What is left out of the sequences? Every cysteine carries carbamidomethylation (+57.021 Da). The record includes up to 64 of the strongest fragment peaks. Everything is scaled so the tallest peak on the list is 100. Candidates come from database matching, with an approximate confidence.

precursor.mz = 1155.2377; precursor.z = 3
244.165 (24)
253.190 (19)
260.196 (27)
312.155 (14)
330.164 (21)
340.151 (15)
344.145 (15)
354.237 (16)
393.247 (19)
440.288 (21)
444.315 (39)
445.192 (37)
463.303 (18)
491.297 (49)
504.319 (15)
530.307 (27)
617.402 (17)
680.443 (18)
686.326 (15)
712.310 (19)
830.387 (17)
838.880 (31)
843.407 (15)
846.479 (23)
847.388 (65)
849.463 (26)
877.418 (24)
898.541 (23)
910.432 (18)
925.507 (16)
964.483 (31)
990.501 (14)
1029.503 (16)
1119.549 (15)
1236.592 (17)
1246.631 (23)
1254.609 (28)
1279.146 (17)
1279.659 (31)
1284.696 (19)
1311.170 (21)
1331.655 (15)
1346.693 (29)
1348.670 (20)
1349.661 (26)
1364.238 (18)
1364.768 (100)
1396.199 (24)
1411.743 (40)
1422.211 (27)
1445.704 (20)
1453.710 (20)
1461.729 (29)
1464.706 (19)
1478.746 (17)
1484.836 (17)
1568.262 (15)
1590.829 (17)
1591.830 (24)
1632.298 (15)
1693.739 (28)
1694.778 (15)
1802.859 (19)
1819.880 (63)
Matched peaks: 393.247 y3, 530.307 y4, 877.418 y7, 990.501 y8, 1119.549 y9, 1348.670 y11, 1461.729 y12, 1819.880 y15, 910.432 y15++, 1254.609 y20++, 1311.170 y21++, 1396.199 y23++, 1453.710 y24++, 1632.298 y27++, 330.164 b3, 445.192 b4, 843.407 b8, 1279.146 y21-CH4SO++, 312.155 b3-H2O, 712.310 b7-H2O, 344.145 int(VED)
Candidate: TVEDLDGLIQQIYRDQDLTQEIAM[Oxidation]EHFVK 99%
PTMs: oxidation on M24
Chemical formula: C151H239N39O52S
Explained intensity: 31%
Cleavages seen: 15 of 28
From protein: A-kinase anchor protein 8-like (AKAP8L, Q9ULX6)
Stretches of unproven order: T1-V2, G7-L8, Q10-R14, D15-D17, T19-Q20, A23-E25, F27-K29

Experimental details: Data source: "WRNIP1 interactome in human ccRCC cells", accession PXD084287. The sample was sourced from Homo sapiens. MG132-treated (6 h) 786-O cells lysed in NETN buffer; anti-WRNIP1 immunoprecipitation with protein A/G beads; SDS-PAGE, in-gel trypsin digestion; nanoLC (EASY-nLC 1000) on Q Exactive. Sample details: strain: 786-O; material: cell lysate immunoprecipitate; health: clear cell renal cell carcinoma; treatment: MG132; time: 6 h; extract: anti-WRNIP1 immunoprecipitation. Enzymatic digestion was performed using trypsin. The instrument was Q Exactive HF, and the fragmentation method was HCD.